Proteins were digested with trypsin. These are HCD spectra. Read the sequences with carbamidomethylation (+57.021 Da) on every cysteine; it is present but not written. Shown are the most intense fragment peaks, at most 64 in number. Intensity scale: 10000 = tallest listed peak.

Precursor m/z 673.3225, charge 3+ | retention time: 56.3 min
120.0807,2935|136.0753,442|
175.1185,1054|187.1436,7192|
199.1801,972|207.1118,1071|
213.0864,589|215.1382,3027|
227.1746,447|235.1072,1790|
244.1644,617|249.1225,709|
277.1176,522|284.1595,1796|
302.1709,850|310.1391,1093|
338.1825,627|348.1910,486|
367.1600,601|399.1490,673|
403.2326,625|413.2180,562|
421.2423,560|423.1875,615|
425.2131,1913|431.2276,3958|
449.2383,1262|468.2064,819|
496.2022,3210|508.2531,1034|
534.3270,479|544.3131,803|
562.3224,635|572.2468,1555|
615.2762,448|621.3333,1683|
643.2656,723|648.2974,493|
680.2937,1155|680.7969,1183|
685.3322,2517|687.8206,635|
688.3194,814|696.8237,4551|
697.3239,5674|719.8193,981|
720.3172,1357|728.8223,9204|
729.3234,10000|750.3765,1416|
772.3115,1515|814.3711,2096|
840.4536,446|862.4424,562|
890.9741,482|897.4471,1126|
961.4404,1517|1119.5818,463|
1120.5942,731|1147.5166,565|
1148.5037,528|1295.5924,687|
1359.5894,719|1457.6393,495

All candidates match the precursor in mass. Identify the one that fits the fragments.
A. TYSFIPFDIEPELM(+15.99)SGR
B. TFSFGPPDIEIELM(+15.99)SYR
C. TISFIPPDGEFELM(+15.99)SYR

The answer is TISFIPPDGEFELM(+15.99)SYR, option C. For the b and y ions, the match counts are 1 for A, 7 for B and 15 for C.

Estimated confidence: 0.99
Explained peaks: 120.0807 imm. F, 136.0753 imm. Y, 175.1185 y1+, 187.1436 a2+, 207.1118 int SF-CO, 213.0864 int PD, 215.1382 b2+, 235.1072 int SF, 249.1225 int EF-CO, 277.1176 int EF, 284.1595 b3-H2O+, 302.1709 b3+, 310.1391 int PPD, 338.1825 y2+, 348.1910 int ISF, 367.1600 int PPDG, 399.1490 int PDGE, 421.2423 a4+, 425.2131 y3+, 431.2276 b4-H2O+, 449.2383 b4+, 496.2022 int PPDGE, 508.2531 y4-CH4SO+, 534.3270 a5+, 544.3131 b5-H2O+, 562.3224 b5+, 572.2468 y4+, 621.3333 y5-CH4SO+, 648.2974 y11-CH4SO++, 680.2937 y11++, 680.7969 y11++ isotope, 685.3322 y5+, 696.8237 y12-CH4SO++, 697.3239 y12-CH4SO++ isotope, 719.8193 y12-H2O++, 720.3172 y12-NH3++, 728.8223 y12++, 729.3234 y12++ isotope, 750.3765 y6-CH4SO+, 814.3711 y6+, 897.4471 y7-CH4SO+, 961.4404 y7+, 1147.5166 y9+, 1295.5924 y11-CH4SO+, 1359.5894 y11+